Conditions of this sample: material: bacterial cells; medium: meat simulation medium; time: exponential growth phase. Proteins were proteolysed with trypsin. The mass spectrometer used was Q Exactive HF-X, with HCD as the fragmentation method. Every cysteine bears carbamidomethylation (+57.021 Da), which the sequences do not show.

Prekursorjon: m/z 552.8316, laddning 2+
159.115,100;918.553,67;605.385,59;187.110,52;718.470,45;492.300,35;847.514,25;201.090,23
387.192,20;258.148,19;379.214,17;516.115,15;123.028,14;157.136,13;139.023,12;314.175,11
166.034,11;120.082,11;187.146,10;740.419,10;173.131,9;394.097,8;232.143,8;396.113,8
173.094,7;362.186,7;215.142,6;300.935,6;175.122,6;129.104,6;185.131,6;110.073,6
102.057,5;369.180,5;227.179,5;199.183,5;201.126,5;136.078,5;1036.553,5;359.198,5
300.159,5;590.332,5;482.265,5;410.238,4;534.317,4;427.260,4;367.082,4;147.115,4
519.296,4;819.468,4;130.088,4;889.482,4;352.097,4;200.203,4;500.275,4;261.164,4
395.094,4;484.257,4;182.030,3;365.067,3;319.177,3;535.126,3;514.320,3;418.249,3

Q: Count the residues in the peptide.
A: Length: 10 residues.

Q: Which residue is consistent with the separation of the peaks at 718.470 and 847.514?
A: The match is glutamate (E): gap 129.044, residue mass 129.043.

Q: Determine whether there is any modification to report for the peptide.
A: No reportable modification.

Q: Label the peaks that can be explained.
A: 102.057 imm. E, 120.082 imm. F, 159.115 a2, 173.094 int AE-CO, 175.122 y1, 187.110 b2, 199.183 int II-CO, 201.090 int AE, 227.179 int II, 232.143 y2, 258.148 b3, 261.164 int IF, 300.159 int VAE, 314.175 int AEI, 359.198 a4, 362.186 y3-NH3, 369.180 b4-H2O, 379.214 y3, 387.192 b4, 427.260 int AEII, 482.265 b5-H2O, 492.300 y4, 500.275 b5, 605.385 y5, 718.470 y6, 847.514 y7, 918.553 y8

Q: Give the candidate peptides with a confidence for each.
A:
1. SVAEIIIFGR: confident

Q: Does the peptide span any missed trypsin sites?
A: None.

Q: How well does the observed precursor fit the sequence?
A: The theoretical value, m/z 552.8242, yields a relative error of +13.3 ppm.

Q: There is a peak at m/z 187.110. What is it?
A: What appears at m/z 187.110 is b2, namely the first 2 residues (SV), charge 1+.

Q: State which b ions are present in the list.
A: b2, b3, b4 and b5.